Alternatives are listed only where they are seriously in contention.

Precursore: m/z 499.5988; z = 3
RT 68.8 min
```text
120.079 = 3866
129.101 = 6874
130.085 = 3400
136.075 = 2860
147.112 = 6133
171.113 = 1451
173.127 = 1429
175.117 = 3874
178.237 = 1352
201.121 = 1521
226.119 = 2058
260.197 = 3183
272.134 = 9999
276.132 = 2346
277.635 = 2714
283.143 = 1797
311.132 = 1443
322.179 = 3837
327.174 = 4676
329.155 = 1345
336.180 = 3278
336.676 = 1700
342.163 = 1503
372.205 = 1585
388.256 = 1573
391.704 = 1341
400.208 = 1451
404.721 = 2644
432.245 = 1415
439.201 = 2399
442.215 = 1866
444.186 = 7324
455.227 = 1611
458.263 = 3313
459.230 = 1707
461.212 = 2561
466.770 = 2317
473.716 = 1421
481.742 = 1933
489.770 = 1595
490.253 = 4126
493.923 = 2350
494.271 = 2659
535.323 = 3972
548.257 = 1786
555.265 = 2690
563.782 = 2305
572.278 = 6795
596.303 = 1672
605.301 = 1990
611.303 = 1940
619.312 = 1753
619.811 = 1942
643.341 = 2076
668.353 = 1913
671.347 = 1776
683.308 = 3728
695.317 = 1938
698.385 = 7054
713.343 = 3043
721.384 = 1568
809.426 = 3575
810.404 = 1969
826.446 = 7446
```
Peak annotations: 147.112 [y1] | 260.197 [y2] | 388.256 [y3] | 535.323 [y4] | 698.385 [y5] | 826.446 [y6] | 272.134 [b2] | 329.155 [b3] | 444.186 [b4] | 572.278 [b5] | 671.347 [b6] | 336.180 [b6^2] | 400.208 [b7^2] | 481.742 [b8^2] | 555.265 [b9^2] | 619.312 [b10^2] | 129.101 [y1-18] | 130.085 [y1-17] | 809.426 [y6-17] | 277.635 [b5-18^2] | 327.174 [b6-18^2] | 493.923 [precursor-17^3] | 276.132 [internal FQ] | 439.201 [internal QYF] | 120.079 [immonium F] | 136.075 [immonium Y] | 619.811 [b10^2 M+1]
Plausible peptides:
- RN[+0.9840]GDKVQYFQIK, probability 90%
Precursor error: -2.5 ppm
Explained intensity: 57%

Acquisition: Recorded for this sample: organism: Saccharomyces cerevisiae. Digestion protease: trypsin. Method used for fragmentation: HCD.